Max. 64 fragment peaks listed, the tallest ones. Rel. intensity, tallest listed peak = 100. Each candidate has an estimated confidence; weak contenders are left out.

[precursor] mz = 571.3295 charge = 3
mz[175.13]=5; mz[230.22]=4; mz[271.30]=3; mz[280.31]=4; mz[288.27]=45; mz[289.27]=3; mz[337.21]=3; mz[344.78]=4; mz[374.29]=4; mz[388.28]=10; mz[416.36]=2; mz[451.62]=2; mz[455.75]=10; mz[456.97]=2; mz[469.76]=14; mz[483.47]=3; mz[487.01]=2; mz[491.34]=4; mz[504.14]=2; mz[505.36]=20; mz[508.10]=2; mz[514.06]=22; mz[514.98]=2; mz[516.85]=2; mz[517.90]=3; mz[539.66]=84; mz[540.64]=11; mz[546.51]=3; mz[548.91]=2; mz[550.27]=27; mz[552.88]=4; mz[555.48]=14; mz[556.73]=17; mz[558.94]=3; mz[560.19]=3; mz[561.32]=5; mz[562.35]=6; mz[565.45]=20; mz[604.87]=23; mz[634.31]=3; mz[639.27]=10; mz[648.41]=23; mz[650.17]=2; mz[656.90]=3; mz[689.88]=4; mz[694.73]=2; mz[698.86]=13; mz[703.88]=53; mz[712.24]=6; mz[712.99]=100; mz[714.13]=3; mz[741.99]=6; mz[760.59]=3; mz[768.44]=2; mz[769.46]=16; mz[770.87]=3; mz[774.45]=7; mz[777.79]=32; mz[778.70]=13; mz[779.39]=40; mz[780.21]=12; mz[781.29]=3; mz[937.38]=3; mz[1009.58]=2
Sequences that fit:
  (tmt)-K(tmt)TSYAQASQ(deam)LR (probable)
Precursor mass error: -0.2 ppm; Explained intensity: 42%; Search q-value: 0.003; Species: Paratrimastix pyriformis
Labelled peaks:
175.13: y1+
288.27: y2+ or y5++
505.36: b5++
565.45: precursor-H2O+++
604.87: b7++
648.41: b8++
703.88: b9-H2O++
712.99: b9++
769.46: b10++
774.45: y7+
937.38: y8+
1009.58: b5+

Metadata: The sample under study is from Paratrimastix pyriformis. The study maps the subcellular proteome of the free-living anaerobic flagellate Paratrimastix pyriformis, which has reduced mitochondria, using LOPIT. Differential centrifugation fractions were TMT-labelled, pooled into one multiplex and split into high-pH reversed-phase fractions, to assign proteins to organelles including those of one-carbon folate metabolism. Conditions of this sample: material: cells; tmt channels: differential centrifugation subcellular fractions (LOPIT). The peptides result from digestion with trypsin. Instrument: Orbitrap Fusion; fragmentation: CID. Fragment m/z values are accurate only to about 0.5.